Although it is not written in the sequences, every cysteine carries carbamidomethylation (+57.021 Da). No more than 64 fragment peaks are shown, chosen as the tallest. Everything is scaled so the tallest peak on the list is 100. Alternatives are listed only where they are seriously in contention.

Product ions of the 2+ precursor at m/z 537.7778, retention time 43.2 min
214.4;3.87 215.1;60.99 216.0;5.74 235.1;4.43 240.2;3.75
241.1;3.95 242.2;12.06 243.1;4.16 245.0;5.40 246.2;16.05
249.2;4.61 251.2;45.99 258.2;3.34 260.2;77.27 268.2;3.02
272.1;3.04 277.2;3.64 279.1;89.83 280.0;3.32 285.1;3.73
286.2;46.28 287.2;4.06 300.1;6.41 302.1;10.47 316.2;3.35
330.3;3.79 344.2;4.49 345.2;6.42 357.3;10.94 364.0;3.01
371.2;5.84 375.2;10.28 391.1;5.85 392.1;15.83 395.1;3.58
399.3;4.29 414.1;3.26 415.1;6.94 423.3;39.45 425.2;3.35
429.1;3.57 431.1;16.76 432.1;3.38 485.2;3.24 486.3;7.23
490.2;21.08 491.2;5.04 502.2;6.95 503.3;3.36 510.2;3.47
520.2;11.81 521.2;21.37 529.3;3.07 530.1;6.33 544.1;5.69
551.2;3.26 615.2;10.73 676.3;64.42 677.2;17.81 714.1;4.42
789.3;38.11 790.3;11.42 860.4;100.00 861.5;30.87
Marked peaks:
- 860.4: y7
- 676.3: y5
- 215.1: b2
- 286.2: b3
- 789.3: y6
- 861.5: y7 isotope
- 490.2: y4
- 677.2: y5 isotope
- 431.1: y7²⁺
- 246.2: y2
- 790.3: y6 isotope
- 357.3: y3-H2O
- 375.2: y3
- 371.2: a4
- 491.2: y4 isotope
- 399.3: b4
- 258.2: a3
- 268.2: b3-H2O
Top candidate: DVALWDEVK - 99%
PTMs: none; Intensity explained: 49%; Backbone bonds with an ion: 6 of 8; Species: Bacillus subtilis; Measured neutral mass: 1073.541 Da; Residues whose order the peaks leave open: D1-V2, V8-K9

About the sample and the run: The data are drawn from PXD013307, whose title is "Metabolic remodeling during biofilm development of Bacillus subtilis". Sample source (organism): Bacillus subtilis subsp. subtilis NCIB 3610 = ATCC 6051 = DSM 10. Sample conditions: strain: NCIB 3610; material: pellicle biofilm cells; time: 28 h. The digesting enzyme was trypsin. MS2 fragmentation method: HCD. Fragment masses are of low resolution, good to about 0.5 m/z.